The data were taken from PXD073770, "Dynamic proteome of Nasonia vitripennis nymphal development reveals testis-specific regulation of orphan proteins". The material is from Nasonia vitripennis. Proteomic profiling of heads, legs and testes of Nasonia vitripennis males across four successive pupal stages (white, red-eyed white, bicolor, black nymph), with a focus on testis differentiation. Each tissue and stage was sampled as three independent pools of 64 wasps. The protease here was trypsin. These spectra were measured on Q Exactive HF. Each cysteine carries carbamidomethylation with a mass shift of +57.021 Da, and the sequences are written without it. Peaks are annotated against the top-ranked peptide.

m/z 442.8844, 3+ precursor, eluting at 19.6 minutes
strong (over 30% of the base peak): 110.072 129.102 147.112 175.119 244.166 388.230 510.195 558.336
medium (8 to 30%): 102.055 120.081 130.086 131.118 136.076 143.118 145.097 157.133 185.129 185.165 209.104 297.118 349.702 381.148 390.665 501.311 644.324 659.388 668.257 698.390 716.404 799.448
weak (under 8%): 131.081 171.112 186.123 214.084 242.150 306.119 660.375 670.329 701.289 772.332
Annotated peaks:
- y1, 175.119
- y3, 388.230
- y4, 501.311
- y5, 558.336
- y6, 659.388
- y7, 716.404
- b2, 209.104
- b4, 381.148
- b5, 510.195
- b6 2+, 306.119
- b7, 668.257
- y7-H2O, 698.390
- y7-H2O 2+, 349.702
- y8-H2O, 799.448
- b6-H2O 2+, 297.118
- internal GI-CO, 143.118
- internal GI, 171.112
- immonium E, 102.055
- immonium H, 110.072
Candidate: HAN[Deamidated]GETGTGINVR (confidence 95%)
Mods: deamidation on N3; Molecular formula: C53H87N19O21; Calculated monoisotopic mass: 1325.6324 Da; Matched intensity: 58%; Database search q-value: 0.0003; Protein match: T-complex protein 1 subunit delta (100118805, A0A7M7G3I7); Precursor neutral mass: 1325.631 Da; Residues whose order the peaks leave open: H1-A2, N3-G4, N11-V12